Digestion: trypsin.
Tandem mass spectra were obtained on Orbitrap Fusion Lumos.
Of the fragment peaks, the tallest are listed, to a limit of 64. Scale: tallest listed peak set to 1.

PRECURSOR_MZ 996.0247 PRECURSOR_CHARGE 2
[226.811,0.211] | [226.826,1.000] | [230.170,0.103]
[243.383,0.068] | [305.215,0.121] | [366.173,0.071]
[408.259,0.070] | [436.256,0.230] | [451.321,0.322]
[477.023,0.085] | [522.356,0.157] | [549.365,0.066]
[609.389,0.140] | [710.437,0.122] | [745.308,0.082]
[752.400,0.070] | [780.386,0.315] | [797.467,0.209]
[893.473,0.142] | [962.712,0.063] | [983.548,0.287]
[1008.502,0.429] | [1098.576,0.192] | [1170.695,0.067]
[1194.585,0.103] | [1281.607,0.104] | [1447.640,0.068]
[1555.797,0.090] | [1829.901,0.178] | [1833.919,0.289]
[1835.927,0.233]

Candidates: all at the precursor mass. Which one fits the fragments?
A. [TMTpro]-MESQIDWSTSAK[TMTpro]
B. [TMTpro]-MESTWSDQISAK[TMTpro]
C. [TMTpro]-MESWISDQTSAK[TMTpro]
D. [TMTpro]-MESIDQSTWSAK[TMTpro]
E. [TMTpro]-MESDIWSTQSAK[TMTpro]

A.

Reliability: very strong, 99%
Assigned peaks: whole tag 305.215, a1 408.259, b1 436.256, y1 451.321, y2 522.356, y3 609.389, y4 710.437, b4 780.386, y5 797.467, b5 893.473, y6 983.548, b6 1008.502, y7 1098.576, b7 1194.585, b8 1281.607, y11 1555.797